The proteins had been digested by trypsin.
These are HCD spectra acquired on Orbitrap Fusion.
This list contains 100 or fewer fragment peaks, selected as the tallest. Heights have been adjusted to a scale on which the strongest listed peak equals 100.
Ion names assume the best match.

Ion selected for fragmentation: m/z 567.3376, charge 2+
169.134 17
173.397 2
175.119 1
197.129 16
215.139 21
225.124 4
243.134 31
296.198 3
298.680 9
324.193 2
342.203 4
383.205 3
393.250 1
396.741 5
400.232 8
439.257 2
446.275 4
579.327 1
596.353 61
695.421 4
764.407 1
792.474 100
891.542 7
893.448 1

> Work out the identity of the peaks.
mz,ion
175.12,y1
400.23,y3
596.35,y5
298.68,y5(2+)
695.42,y6
792.47,y7
396.74,y7(2+)
891.54,y8
446.28,y8(2+)
243.13,b2
342.20,b3
439.26,b4
383.21,y3-NH3
579.33,y5-NH3
225.12,b2-H2O
324.19,b3-H2O
215.14,a2
169.13,int. VP-CO
197.13,int. VP
296.20,int. VPV
393.25,int. VPVP

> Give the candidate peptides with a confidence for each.
EIVPVPVPQR, near certain

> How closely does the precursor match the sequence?
Computed m/z 567.3375, giving +0.2 ppm error.

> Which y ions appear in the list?
y1, y3, y5, y6, y7 and y8.

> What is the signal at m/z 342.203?
What appears at m/z 342.203 is b3, namely the first 3 residues (EIV), charge 1+.

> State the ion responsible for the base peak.
Assignment for m/z 792.474: y7, i.e. the last 7 residues (PVPVPQR), charge 1+.